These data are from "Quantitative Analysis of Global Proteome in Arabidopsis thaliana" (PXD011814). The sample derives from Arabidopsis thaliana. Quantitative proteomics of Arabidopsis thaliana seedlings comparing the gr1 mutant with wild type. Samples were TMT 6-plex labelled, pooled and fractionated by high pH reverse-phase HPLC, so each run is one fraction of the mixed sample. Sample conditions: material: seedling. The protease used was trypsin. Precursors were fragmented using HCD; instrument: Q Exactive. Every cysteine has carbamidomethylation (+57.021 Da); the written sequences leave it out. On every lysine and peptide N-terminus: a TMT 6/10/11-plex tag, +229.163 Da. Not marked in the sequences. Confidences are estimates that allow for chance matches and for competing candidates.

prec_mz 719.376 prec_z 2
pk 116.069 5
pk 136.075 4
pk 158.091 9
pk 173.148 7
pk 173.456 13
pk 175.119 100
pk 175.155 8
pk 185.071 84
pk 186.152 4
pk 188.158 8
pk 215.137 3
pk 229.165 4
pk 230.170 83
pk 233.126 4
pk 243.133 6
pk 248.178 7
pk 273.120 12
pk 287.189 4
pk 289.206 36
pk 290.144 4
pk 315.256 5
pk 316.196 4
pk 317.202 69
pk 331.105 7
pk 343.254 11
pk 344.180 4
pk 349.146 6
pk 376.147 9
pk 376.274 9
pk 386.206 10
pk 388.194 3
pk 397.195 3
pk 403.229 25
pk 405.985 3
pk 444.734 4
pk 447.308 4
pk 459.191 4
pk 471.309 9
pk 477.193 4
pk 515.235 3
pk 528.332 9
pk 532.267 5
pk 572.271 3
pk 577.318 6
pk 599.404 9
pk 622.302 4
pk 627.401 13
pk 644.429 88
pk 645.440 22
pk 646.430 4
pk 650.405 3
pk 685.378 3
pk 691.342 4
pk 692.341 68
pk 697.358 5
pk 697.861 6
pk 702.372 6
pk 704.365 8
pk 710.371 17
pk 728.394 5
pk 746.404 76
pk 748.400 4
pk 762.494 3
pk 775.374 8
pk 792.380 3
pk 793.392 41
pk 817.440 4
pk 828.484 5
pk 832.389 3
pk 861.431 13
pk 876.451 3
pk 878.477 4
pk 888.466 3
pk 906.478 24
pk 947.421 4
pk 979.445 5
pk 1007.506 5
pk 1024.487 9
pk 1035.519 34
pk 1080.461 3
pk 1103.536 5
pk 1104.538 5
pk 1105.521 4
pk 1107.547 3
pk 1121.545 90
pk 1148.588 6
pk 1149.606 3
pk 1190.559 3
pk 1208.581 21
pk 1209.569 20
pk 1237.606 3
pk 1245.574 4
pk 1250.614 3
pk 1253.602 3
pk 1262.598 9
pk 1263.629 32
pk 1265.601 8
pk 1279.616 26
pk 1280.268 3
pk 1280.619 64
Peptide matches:
1) SPYDTLELDR - almost certain
Modified residues: only the fixed ones
Elemental formula: C60[13C]4H101N14[15N]O22
Explained intensity: 56%
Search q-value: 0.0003
Precursor neutral mass: 1436.737 Da
Order not shown by the fragments: none
What each peak is: 136.075 = imm Y; 158.091 = y1-NH3; 175.119 = y1; 215.137 = int(TL); 230.170 = intact tag; 243.133 = int(LE); 273.120 = y2-NH3; 289.206 = a1; 290.144 = y2; 317.202 = b1; 344.180 = int(TLE); 376.147 = int(PYD); 386.206 = y3-NH3; 403.229 = y3; 532.267 = y4; 577.318 = b3; 692.341 = b4; 710.371 = precursor-H2O^2; 728.394 = y6-H2O; 746.404 = y6; 775.374 = b5-H2O; 793.392 = b5; 861.431 = y7; 878.477 = a6; 888.466 = b6-H2O; 906.478 = b6; 1024.487 = y8; 1035.519 = b7; 1103.536 = y9-H2O; 1104.538 = y9-H2O isotope; 1121.545 = y9; 1263.629 = b9